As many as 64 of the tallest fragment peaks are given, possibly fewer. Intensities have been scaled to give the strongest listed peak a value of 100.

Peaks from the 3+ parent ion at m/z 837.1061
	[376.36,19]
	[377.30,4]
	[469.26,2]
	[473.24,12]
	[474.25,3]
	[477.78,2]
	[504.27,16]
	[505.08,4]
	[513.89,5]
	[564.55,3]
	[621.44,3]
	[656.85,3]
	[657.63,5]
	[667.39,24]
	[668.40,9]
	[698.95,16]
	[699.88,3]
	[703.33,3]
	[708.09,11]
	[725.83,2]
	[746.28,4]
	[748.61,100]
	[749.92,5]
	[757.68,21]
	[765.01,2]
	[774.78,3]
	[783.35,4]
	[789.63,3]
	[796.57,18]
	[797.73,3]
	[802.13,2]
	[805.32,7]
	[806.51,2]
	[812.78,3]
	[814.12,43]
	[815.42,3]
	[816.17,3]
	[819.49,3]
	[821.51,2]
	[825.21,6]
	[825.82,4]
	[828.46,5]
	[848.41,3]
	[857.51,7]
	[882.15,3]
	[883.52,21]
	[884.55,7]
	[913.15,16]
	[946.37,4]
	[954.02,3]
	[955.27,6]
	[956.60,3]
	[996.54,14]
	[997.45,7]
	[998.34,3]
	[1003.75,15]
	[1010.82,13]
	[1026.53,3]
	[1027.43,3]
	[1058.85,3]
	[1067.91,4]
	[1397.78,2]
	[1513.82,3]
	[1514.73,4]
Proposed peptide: [TMT6plex]-WGYFTAATDATVLSEYQK[TMT6plex] (prob. 99%)
Modified residues: a TMT 6/10/11-plex tag on the N-terminus and a TMT 6/10/11-plex tag on K18 | Error: +0.9 ppm | Intensity explained: 75% | Backbone bonds with an ion: 10 of 17 | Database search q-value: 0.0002 | Protein match: Maltase (PAPYR_2103, A0ABQ8UQU4) | Protein positions: 280-297 | Protein's organism: Paratrimastix pyriformis | Precursor neutral mass: 2508.296 Da | Order not fixed by the main ion series: W1-G2, Y3-F4, T5-A7, T8-T11
Assigned peaks: 376.36: y1 | 504.27: y2 | 667.39: y3 | 796.57: y4 | 883.52: y5 | 996.54: y6 | 473.24: b2 | 783.35: b4 | 1026.53: b7 | 708.09: b11^2 | 1513.82: b12 | 757.68: b12^2 | 814.12: b13^2 | 857.51: b14^2 | 1003.75: b16^2 | 1010.82: y16-NH3^2 | 698.95: b11-H2O^2 | 748.61: b12-H2O^2 | 913.15: b15-H2O^2 | 377.30: y1+i | 474.25: b2+i | 505.08: y2+i | 668.40: y3+i | 797.73: y4+i | 997.45: y6+i

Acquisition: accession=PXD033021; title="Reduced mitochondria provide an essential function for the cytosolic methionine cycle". Sample: Paratrimastix pyriformis. Conditions of this sample: material: cells; tmt channels: differential centrifugation subcellular fractions (LOPIT). Digestion enzyme: trypsin. The mass spectrometer used was Orbitrap Fusion, with CID as the fragmentation method. Fragments were measured at unit resolution, so match them within 0.5 m/z.